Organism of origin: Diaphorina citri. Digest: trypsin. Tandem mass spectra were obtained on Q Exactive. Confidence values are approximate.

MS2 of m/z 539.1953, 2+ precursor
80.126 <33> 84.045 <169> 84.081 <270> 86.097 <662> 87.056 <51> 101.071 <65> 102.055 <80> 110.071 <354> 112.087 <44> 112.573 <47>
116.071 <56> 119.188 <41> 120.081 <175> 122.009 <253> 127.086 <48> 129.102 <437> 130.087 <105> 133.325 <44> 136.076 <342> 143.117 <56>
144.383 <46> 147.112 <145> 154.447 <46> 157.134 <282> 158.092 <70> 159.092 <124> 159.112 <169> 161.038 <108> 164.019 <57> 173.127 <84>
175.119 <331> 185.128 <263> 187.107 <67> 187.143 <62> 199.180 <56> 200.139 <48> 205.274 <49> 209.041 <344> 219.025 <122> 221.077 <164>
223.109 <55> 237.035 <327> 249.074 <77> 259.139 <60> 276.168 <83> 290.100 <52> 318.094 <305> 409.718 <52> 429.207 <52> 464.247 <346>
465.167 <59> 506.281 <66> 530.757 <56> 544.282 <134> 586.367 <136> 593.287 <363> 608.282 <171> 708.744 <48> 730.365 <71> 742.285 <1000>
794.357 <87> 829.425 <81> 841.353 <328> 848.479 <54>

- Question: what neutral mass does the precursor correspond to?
  First m/z − 1.00728, then × 2: 1076.376 Da.

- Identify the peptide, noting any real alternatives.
  C(mmts)SVC(mmts)ESTTR (prob. 99%)

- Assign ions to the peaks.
  y1: 175.119
y2: 276.168
y4: 464.247
y5: 593.287
y6: 742.285
y7: 841.353
b2: 237.035
y1-17: 158.092
y2-17: 259.139
b2-18: 219.025
b3-18: 318.094
a1: 122.009
a2: 209.041
imm. E-18: 84.045
imm. E: 102.055
imm. R-17: 112.087

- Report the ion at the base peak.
  The ion y6 gives the peak at m/z 742.285; it corresponds to the last 6 residues (CESTTR), charge 1+.

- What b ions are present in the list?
  b2.

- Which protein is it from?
  Collagen alpha-5(IV) chain (LOC103516383, A0A3Q0J7C4), residues 1073 to 1081.